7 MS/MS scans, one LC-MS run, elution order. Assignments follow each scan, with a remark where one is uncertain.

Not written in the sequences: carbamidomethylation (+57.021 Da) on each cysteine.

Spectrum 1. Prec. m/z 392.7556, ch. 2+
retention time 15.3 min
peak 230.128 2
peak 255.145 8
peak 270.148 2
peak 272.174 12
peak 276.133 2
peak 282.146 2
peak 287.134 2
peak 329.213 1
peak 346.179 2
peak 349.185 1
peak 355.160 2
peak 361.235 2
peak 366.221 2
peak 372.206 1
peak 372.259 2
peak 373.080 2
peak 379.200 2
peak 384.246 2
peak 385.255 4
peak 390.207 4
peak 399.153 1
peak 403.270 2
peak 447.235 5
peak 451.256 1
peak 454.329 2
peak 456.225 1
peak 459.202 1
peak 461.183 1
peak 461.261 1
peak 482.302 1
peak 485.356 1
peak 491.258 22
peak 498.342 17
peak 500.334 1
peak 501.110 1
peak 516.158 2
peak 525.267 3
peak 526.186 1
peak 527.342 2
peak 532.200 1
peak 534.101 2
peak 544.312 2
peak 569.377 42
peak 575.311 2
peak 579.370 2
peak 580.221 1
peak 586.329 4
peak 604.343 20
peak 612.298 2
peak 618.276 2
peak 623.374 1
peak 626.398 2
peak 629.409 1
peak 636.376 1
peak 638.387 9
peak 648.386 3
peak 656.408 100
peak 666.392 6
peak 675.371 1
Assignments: [(255.15, "y2-NH3"), (270.15, "b3-NH3"), (272.17, "y2"), (384.25, "precursor-NH3²⁺"), (385.26, "y3"), (498.34, "y4"), (569.38, "y5"), (656.41, "y6")]
Assignment: KSALLPR
Match probability: 90%
Next best: none
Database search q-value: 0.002
Organism: Flavobacterium johnsoniae
Measured neutral mass: 783.497 Da

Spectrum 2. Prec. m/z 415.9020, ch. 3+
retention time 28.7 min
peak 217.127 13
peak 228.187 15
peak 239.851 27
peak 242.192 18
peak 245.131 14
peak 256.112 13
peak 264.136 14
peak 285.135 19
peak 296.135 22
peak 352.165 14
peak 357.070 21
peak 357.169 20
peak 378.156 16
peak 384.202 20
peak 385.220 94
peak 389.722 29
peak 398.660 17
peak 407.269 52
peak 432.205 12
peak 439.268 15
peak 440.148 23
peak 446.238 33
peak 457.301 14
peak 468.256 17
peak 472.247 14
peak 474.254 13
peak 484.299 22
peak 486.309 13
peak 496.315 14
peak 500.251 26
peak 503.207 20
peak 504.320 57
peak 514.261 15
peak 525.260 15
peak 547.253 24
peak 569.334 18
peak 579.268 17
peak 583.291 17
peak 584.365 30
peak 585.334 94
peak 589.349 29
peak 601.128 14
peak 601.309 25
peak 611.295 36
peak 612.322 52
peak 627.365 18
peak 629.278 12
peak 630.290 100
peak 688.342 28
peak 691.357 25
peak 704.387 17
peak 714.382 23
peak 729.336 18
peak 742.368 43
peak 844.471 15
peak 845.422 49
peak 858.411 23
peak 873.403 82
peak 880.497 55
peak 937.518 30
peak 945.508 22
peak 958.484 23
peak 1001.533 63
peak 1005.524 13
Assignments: no ion series assigned
Assignment: unidentified
Measured neutral mass: 1244.684 Da

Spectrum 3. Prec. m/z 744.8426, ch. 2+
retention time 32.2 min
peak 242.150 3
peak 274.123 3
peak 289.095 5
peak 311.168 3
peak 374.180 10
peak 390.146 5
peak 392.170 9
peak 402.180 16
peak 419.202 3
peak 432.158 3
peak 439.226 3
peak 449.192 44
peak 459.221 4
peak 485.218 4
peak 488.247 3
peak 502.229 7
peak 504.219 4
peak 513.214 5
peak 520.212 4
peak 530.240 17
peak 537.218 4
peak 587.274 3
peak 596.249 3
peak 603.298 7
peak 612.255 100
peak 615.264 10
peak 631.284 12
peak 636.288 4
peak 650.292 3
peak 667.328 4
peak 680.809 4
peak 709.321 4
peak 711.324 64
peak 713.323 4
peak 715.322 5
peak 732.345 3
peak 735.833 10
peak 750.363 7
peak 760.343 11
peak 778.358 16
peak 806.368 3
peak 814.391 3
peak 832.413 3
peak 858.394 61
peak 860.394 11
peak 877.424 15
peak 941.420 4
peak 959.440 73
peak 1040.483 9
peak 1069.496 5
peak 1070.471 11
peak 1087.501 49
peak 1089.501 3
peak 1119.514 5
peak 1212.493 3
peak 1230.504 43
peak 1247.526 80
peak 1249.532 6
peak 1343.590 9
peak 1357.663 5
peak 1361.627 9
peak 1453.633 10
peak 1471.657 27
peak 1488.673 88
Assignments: no ion series assigned
Assignment: no reliable match
Measured neutral mass: 1487.671 Da

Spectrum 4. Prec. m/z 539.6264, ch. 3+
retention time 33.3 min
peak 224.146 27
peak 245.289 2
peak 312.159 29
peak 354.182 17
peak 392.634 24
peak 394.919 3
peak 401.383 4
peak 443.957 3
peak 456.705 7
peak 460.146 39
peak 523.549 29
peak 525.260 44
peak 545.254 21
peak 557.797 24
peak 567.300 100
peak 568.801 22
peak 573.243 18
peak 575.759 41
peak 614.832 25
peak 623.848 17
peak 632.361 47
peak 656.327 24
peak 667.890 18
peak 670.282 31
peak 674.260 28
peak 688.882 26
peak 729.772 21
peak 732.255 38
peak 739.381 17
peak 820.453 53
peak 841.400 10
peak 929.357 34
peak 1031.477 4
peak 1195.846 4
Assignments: [(567.30, "y9²⁺"), (614.83, "y10-H2O²⁺"), (623.85, "y10²⁺"), (632.36, "y5")]
Assignment: EIQISDIWNDKKK
Match probability: 45%
Next best: none
Measured neutral mass: 1615.857 Da

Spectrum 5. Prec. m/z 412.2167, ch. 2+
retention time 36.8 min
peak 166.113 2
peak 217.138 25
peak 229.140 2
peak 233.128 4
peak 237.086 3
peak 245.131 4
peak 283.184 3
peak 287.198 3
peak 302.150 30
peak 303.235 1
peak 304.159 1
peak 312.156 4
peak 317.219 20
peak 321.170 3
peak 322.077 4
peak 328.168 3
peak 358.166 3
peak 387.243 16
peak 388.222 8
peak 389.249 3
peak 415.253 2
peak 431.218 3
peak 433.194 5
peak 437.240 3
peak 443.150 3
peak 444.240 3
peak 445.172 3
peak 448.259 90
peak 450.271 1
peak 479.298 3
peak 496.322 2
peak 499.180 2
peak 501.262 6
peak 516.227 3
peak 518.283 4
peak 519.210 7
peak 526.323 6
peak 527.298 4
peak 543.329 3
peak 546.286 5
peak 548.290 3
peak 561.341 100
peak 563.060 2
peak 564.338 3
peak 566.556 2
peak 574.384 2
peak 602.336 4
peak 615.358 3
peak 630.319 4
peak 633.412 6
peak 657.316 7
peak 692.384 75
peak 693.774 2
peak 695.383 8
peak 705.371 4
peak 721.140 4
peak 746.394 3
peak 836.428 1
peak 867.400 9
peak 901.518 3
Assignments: [(217.14, "internal ML-CO"), (245.13, "internal ML"), (317.22, "y3"), (358.17, "b3-H2O"), (433.19, "internal MLMG"), (448.26, "y4"), (561.34, "y5"), (692.38, "y6")]
Assignment: MMLMGLK
Match probability: 80%
Next best: none
Measured neutral mass: 822.419 Da

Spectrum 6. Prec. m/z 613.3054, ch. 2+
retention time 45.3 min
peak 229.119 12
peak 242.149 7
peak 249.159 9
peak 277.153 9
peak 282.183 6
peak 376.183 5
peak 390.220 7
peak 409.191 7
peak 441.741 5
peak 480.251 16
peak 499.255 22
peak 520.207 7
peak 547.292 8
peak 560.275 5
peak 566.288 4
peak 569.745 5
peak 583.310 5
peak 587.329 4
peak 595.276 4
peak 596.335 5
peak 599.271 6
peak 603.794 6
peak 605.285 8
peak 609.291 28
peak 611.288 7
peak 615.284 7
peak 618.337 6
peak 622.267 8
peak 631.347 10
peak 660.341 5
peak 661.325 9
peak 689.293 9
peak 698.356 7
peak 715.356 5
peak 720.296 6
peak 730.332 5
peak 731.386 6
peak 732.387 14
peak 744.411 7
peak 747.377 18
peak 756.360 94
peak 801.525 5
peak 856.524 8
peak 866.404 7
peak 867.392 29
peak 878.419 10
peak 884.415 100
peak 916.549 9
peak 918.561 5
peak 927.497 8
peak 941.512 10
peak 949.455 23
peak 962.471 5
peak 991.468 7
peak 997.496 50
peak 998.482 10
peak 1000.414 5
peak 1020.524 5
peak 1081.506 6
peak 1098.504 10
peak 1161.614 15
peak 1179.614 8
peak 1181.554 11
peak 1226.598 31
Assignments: [(229.12, "b2"), (242.15, "internal IQ"), (480.25, "y4"), (499.26, "y8²⁺"), (520.21, "internal QFED"), (609.29, "y5"), (756.36, "y6"), (866.40, "y7-H2O"), (867.39, "y7-NH3"), (884.42, "y7"), (997.50, "y8")]
Assignment: DLIQFEDFAK
Match probability: 90%
Next best: none
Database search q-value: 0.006
Organism: Flavobacterium johnsoniae
Measured neutral mass: 1224.596 Da

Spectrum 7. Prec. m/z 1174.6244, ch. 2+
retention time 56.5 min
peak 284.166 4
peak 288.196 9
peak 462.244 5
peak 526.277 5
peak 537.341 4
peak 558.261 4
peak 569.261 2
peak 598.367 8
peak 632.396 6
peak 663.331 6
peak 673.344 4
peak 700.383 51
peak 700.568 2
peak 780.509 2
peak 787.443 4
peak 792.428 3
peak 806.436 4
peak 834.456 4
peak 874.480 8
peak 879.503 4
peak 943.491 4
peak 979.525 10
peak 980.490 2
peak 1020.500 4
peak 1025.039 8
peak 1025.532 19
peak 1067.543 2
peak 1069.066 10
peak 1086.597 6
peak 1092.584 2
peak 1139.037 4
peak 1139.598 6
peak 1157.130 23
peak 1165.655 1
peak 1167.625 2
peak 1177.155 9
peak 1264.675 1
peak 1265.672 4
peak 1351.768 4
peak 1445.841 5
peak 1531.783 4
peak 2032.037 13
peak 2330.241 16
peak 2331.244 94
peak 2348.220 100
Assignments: no ion series assigned
Assignment: none found
Measured neutral mass: 2347.234 Da

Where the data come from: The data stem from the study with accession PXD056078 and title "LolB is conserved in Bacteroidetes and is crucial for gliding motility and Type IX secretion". The origin of the sample is Flavobacterium johnsoniae. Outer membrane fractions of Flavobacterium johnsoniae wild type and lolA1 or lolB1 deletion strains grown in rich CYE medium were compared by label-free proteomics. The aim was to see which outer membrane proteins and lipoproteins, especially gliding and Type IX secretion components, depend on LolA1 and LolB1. Protease: trypsin. The mass spectrometer used for acquisition was timsTOF Pro.